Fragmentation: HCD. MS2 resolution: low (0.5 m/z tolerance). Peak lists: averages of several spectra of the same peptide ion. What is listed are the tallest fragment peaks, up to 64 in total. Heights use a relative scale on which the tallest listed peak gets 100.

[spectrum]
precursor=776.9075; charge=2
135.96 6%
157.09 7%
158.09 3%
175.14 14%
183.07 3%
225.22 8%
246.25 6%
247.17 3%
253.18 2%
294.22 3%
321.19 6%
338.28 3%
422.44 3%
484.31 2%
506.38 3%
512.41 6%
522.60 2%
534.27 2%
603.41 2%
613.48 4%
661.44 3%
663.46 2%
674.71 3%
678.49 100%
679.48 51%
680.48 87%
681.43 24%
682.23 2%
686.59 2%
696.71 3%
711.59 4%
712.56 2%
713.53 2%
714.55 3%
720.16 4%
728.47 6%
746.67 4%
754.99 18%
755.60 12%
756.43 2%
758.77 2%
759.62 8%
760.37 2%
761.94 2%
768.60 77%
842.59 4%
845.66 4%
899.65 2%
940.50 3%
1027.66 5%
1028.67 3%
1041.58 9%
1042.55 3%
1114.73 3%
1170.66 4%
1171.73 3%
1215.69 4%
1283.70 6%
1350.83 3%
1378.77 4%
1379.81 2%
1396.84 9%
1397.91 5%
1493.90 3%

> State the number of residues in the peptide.
A total of 13 residues.

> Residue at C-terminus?
Arginine [R].

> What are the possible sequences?
1) RIIETTQGQSTYR 99%

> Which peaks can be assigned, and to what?
175.14 (y1), 253.18 (b2-NH3), 321.19 (y2-NH3), 338.28 (y2), 512.41 (b4), 613.48 (b5), 686.59 (a6), 714.55 (b6), 842.59 (b7), 899.65 (b8), 940.50 (y8), 1027.66 (b9), 1028.67 (b9 iso1), 1041.58 (y9), 1042.55 (y9 iso1), 1114.73 (b10), 1170.66 (y10), 1171.73 (y10 iso1), 1215.69 (b11), 1283.70 (y11), 1350.83 (a12), 1396.84 (y12), 1397.91 (y12 iso1)

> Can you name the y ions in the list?
y1, y2, y8, y9, y10, y11 and y12.

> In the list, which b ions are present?
b4, b5, b6, b7, b8, b9, b10 and b11.

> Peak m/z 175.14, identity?
mz=175.14; ion=y1; description=the last residue (R), charge 1+